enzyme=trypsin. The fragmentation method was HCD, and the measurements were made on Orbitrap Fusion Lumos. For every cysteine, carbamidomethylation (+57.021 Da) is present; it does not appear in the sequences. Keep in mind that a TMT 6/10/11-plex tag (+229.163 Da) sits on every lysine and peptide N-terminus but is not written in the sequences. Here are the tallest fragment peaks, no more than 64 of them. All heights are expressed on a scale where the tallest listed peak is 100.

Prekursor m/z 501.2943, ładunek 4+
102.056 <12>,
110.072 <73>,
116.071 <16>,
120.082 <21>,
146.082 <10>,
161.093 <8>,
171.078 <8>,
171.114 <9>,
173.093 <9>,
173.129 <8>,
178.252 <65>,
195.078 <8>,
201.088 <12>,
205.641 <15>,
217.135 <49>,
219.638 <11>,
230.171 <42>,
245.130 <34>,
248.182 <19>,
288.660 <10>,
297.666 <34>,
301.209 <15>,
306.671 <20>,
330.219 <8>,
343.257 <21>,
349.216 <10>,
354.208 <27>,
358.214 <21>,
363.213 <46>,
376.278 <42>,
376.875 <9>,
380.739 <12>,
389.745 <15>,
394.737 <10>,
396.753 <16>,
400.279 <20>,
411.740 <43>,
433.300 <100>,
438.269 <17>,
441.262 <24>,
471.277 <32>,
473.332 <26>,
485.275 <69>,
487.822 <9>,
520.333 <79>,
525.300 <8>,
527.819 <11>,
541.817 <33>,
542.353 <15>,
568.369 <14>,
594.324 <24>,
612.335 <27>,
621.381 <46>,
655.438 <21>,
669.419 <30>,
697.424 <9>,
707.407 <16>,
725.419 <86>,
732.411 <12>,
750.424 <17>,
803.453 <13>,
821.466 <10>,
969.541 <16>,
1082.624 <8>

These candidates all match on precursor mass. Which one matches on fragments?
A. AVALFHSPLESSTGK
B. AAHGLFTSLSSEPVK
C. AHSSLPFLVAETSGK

(C)
b and y ions matched in the spectrum: 5 for A, 3 for B and 19 for C.

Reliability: 99%
Fragment assignments: {"376.278": "y1", "433.300": "y2", "520.333": "y3", "621.381": "y4", "750.424": "y5", "821.466": "y6", "301.209": "b1", "438.269": "b2", "219.638": "b2^2", "525.300": "b3", "612.335": "b4", "306.671": "b4^2", "725.419": "b5", "363.213": "b5^2", "411.740": "b6^2", "969.541": "b7", "485.275": "b7^2", "1082.624": "b8", "541.817": "b8^2", "732.411": "y5-18", "803.453": "y6-18", "594.324": "b4-18", "297.666": "b4-18^2", "707.407": "b5-18", "354.208": "b5-18^2", "697.424": "a5", "171.114": "internal-VA", "173.093": "internal-AE-28", "201.088": "internal-AE", "217.135": "internal-PF-28", "245.130": "internal-PF", "358.214": "internal-LPF", "102.056": "Imm-E", "110.072": "Imm-H", "120.082": "Imm-F", "230.171": "intact tag"}